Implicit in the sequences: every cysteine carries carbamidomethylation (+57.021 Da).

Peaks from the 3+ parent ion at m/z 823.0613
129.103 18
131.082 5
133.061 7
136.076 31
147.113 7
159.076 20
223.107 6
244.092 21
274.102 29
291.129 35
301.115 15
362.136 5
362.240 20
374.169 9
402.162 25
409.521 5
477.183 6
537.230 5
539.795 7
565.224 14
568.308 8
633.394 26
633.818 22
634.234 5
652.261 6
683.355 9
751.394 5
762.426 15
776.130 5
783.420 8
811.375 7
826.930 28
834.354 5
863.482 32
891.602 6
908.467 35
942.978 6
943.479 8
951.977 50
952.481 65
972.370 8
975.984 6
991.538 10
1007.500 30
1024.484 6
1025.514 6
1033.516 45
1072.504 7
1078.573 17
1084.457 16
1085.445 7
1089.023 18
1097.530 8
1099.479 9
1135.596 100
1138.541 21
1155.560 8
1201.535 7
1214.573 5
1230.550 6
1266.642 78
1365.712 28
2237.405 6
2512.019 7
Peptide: TGDQYSYSSLVMGSQTESALSKK
How sure: 99%
Formula: C104H167N27O40S; Backbone bonds with an ion: 17 of 22; Source protein: Ligand-dependent corepressor (LCOR, Q96JN0); Species: Homo sapiens; Residues the ladder does not order: T1-G2, S9-L10, S18-L20, S21-K22
Annotated peaks: 147.113 -> y1 | 362.240 -> y3 | 633.394 -> y6 | 762.426 -> y7 | 863.482 -> y8 | 991.538 -> y9 | 1078.573 -> y10 | 539.795 -> y10 2+ | 1135.596 -> y11 | 568.308 -> y11 2+ | 1266.642 -> y12 | 633.818 -> y12 2+ | 1365.712 -> y13 | 683.355 -> y13 2+ | 783.420 -> y15 2+ | 826.930 -> y16 2+ | 908.467 -> y17 2+ | 951.977 -> y18 2+ | 1033.516 -> y19 2+ | 1097.530 -> y20 2+ | 159.076 -> b2 | 274.102 -> b3 | 402.162 -> b4 | 565.224 -> b5 | 652.261 -> b6 | 1201.535 -> b11 | 129.103 -> y1-H2O | 942.978 -> y18-H2O 2+ | 943.479 -> y18-NH3 2+ | 1024.484 -> y19-H2O 2+ | 1089.023 -> y20-NH3 2+ | 972.370 -> b9-NH3 | 1084.457 -> b10-H2O | 1085.445 -> b10-NH3 | 131.082 -> a2 | 374.169 -> a4 | 537.230 -> a5 | 244.092 -> internal DQ | 301.115 -> internal GDQ | 136.076 -> immonium Y | 952.481 -> y18 2+ isotope

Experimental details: Sampled organism(s): Homo sapiens. Proteins were proteolysed with trypsin. Dissociation method: HCD.